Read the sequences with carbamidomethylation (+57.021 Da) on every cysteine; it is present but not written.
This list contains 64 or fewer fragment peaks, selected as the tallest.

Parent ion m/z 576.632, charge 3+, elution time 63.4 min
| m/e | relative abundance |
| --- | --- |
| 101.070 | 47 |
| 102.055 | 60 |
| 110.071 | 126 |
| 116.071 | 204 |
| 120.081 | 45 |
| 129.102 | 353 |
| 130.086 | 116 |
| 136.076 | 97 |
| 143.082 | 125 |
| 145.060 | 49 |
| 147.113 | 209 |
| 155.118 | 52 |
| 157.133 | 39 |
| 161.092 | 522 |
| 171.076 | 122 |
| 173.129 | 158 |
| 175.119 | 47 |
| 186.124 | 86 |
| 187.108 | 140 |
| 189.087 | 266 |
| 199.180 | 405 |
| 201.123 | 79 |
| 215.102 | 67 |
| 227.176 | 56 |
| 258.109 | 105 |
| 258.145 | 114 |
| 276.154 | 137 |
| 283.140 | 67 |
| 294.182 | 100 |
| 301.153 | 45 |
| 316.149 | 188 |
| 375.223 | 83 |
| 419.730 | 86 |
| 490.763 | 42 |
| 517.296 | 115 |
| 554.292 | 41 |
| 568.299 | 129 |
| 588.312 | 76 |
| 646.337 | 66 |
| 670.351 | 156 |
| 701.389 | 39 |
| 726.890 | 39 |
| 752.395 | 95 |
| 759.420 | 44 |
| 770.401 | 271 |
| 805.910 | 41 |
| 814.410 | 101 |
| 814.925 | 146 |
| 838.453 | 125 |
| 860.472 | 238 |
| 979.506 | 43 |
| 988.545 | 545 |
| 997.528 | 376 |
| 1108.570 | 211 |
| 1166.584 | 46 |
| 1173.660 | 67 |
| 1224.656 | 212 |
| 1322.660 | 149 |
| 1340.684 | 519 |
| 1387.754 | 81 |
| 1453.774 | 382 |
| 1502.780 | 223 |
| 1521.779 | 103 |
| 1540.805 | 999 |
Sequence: TSSLDVQHTLEAAVEK (prob. 99%)
Modifications: none
Backbone bonds with an ion: 12 of 15
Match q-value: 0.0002
Protein's organism: Drosophila melanogaster
Neutral mass: 1726.874 Da
Order not shown by the fragments: T1-S2, V6-Q7
Ion assignments: 101.07 Imm-Q; 102.06 Imm-E; 110.07 Imm-H; 129.10 y1-H2O; 130.09 y1-NH3; 147.11 y1; 161.09 a2; 171.08 b2-H2O; 189.09 b2; 258.11 b3-H2O; 258.15 y2-H2O; 276.15 y2; 316.15 internal SLD; 375.22 y3; 517.30 y5; 554.29 y10-H2O++; 646.34 y6; 670.35 y12++; 726.89 y13++; 759.42 y7; 770.40 y14++; 860.47 y8; 997.53 y9; 1108.57 y10-NH3; 1224.66 y11; 1322.66 y12-NH3; 1521.78 y14-H2O

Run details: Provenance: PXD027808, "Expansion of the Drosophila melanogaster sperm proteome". The sample was obtained from Drosophila melanogaster. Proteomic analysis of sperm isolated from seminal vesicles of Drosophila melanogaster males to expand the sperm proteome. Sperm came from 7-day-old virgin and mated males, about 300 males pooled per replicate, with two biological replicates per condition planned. Sample details: strain: w1118; material: sperm from seminal vesicles; time: 7 days old; medium: cornmeal medium. Cleavage enzyme: trypsin. Tandem mass spectra were obtained on Q Exactive.